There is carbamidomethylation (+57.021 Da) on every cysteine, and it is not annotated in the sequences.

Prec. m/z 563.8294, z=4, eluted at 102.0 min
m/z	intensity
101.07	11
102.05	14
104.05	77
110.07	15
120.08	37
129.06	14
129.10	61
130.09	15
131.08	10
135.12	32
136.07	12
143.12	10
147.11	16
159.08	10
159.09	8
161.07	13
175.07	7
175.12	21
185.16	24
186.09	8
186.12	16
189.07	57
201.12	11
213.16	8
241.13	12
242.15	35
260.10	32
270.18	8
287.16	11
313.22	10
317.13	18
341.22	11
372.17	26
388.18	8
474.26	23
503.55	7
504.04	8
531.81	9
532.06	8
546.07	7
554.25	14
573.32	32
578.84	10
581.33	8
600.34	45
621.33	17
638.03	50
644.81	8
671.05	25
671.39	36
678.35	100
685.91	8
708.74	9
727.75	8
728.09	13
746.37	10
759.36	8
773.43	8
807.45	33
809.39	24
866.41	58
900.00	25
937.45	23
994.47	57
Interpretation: AGLVIGKGGETIKQLQERAGVK
Reliability: fairly confident, 90%
Alternatives: none
Calculated monoisotopic mass: 2251.3012 Da | Mass error: -5.6 ppm | Share of listed intensity explained: 33% | Backbone bonds with an ion: 10 of 21 | Precursor neutral mass: 2251.288 Da | Order not shown by the fragments: G8-E10, T11-I12, K13-V21
Annotated peaks:
  129.10 y_1-18
  638.03 y_18^3
  600.34 y_17^3
  242.15 b_3
  807.45 y_15^2
  900.00 y_17^2
  671.05 y_19^3
  147.11 y_1
  130.09 y_1-17
  129.06 b_2
  102.05 Imm-E
  728.09 y_21^3 isotope
  101.07 a_2
  341.22 b_4
  578.84 y_10^2
  313.22 a_4
  531.81 y_20^4
  581.33 y_16^3
  532.06 y_20^4 isotope
  727.75 y_21^3
  270.18 internal GLV
  685.91 y_12^2
  503.55 y_19^4
  546.07 y_21^4

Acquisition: Source species: Homo sapiens. Protein digestion was performed with trypsin. Fragmentation used: HCD.